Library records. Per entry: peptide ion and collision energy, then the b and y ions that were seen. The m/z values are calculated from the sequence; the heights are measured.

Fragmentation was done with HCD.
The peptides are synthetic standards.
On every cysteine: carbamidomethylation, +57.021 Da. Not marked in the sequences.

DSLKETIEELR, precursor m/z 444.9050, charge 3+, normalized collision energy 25
175.1190	12	y1
203.0663	8	b2
273.6477	3	y4++
288.2030	17	y2
330.1898	3	y5++
337.6714	3	b6++
380.7136	2	y6++
417.2456	29	y3
444.2453	1	b4
509.2824	10	y8++
546.2882	100	y4
565.8244	19	y9++
573.2878	5	b5
609.3405	4	y10++
659.3723	5	y5
674.3356	55	b6
760.4199	3	y6
787.4196	7	b7
889.4625	5	y7

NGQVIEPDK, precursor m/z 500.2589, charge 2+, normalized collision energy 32
147.1128	10	y1
172.0717	19	b2
262.1397	7	y2
300.1302	34	b3
301.1632	2	y5++
359.1925	100	y3
399.1987	8	b4
488.2351	22	y4
601.3192	46	y5
700.3876	51	y6
828.4462	6	y7
885.4677	7	y8

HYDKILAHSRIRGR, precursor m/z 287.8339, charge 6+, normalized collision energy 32
175.1190	54	y1
194.6244	4	y3++
219.8138	2	y5+++
232.1404	24	y2
248.8244	52	y6+++
251.1664	16	y4++
272.6294	2	b4++
294.5107	85	y7+++
301.1295	79	b2
318.1898	100	y8+++
329.1714	10	b5++
329.2170	4	y5++
355.8845	49	y9+++
372.7330	20	y6++
393.5791	2	y10+++
416.1565	22	b3
441.2625	5	y7++
476.7810	12	y8++
501.3256	6	y4
533.3231	4	y9++
544.2514	16	b4

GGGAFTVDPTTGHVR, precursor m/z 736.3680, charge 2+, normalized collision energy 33
172.0717	10	b3
175.1190	5	y1
243.1088	16	b4
274.1874	2	y2
384.2116	4	y7++
390.1772	4	b5
411.2463	2	y3
441.7250	2	y8++
468.2677	4	y4
491.2249	3	b6
569.3154	3	y5
670.3631	3	y6
767.4158	100	y7
882.4428	30	y8
981.5112	16	y9
1082.5588	19	y10
1229.6273	5	y11

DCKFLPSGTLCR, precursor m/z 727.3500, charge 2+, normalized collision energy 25
175.1190	2	y1
276.0649	12	b2
404.1598	10	b3
448.2337	1	y3
549.2814	3	y4
551.2283	23	b4
589.8212	16	y10++
606.3028	2	y5
664.3123	40	b5
669.8365	38	y11++
693.3348	3	y6
790.3876	100	y7
903.4717	32	y8
1050.5400	30	y9
1178.6350	4	y10

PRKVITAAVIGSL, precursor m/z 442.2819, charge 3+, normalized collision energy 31
132.1019	90	y1
219.1339	41	y2
241.1659	2	b4++
254.1611	4	b2
276.1554	7	y3
297.7079	5	b5++
348.2318	3	b6++
382.2561	2	b3
383.7503	7	b7++
419.2689	59	b8++
468.8031	100	b9++
481.3245	7	b4
488.3079	2	y5
525.3452	12	b10++
553.8558	12	b11++
594.4086	8	b5
597.3719	5	b12++
695.4563	3	b6
766.4934	3	b7
837.5305	16	b8
936.5989	23	b9

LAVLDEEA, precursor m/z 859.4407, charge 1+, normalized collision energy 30
185.1284	54	b2
219.0975	7	y2
284.1969	100	b3
348.1401	4	y3
397.2809	9	b4
463.1671	4	y4
512.3079	12	b5
576.2512	6	y5
641.3505	4	b6
675.3196	3	y6
770.3931	4	b7

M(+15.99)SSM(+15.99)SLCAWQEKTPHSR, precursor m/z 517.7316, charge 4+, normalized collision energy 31
175.1190	19	y1
235.0747	22	b2
248.6350	9	y4++
262.1510	12	y2
322.1067	8	b3
363.2063	8	y6++
390.2001	4	y9+++
399.2099	4	y3
413.8792	4	y10+++
427.7276	6	y7++
467.2227	19	y11+++
469.1421	7	b4
491.7569	18	y8++
496.2627	66	y4
504.9174	3	y12+++
556.1741	27	b5
582.9399	3	y14+++
584.7965	45	y9++
597.3104	33	y5
620.3151	65	y10++
700.3304	100	y11++
725.4053	22	y6
756.8724	11	y12++
800.3884	16	y13++
854.4479	25	y7
982.5065	14	y8
1168.5858	3	y9

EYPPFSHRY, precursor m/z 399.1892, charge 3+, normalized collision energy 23
293.1132	1	b2
355.1745	2	y5++
403.7008	37	y6++
452.2272	100	y7++
562.2732	4	y4
709.3416	3	y5
806.3944	4	y6

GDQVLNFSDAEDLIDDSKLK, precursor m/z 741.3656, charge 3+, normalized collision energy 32
147.1128	41	y1
173.0557	32	b2
260.1969	42	y2
301.1143	100	b3
400.1827	29	b4
475.3239	14	y4
590.3508	24	y5
623.8299	8	y11++
681.3434	10	y12++
705.3777	60	y6
724.8594	12	y13++
798.3936	27	y14++
818.4618	53	y7
855.4150	42	y15++
911.9571	29	y16++
931.5459	25	y8
1046.5729	39	y9
1175.6154	20	y10
1246.6525	19	y11
1361.6794	20	y12
1448.7115	27	y13